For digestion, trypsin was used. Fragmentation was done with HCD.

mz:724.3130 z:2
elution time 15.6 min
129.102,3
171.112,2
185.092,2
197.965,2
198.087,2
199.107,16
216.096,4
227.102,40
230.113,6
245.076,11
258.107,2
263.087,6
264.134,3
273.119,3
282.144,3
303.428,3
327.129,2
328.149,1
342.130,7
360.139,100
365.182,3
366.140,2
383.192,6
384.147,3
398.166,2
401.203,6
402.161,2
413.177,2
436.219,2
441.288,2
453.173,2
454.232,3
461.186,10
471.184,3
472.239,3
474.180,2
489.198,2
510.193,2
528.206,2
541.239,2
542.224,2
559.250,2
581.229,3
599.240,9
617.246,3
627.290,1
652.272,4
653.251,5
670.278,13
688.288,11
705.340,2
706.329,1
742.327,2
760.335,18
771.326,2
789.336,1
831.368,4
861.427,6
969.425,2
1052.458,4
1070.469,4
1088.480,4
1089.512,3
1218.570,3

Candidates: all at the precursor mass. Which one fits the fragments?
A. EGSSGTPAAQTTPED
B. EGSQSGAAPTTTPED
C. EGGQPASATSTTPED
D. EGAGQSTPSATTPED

B
How many b and y ions does each candidate match? 4 for A, 10 for B, 4 for C and 5 for D.

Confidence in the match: 99%
Ions assigned: 171.112 int(PT-CO), 198.087 int(SQ-H2O), 199.107 int(PT), 216.096 int(SQ), 227.102 int(PE), 245.076 y2-H2O, 263.087 y2, 273.119 int(GSQ), 328.149 int(TPE), 342.130 y3-H2O, 360.139 y3, 384.147 b4-H2O, 401.203 int(PTTT), 402.161 b4, 461.186 y4, 471.184 b5-H2O, 489.198 b5, 528.206 b6-H2O, 599.240 b7-H2O, 617.246 b7, 670.278 b8-H2O, 688.288 b8, 742.327 y7-H2O, 760.335 y7, 831.368 y8, 969.425 b11-H2O, 1070.469 b12-H2O, 1088.480 b12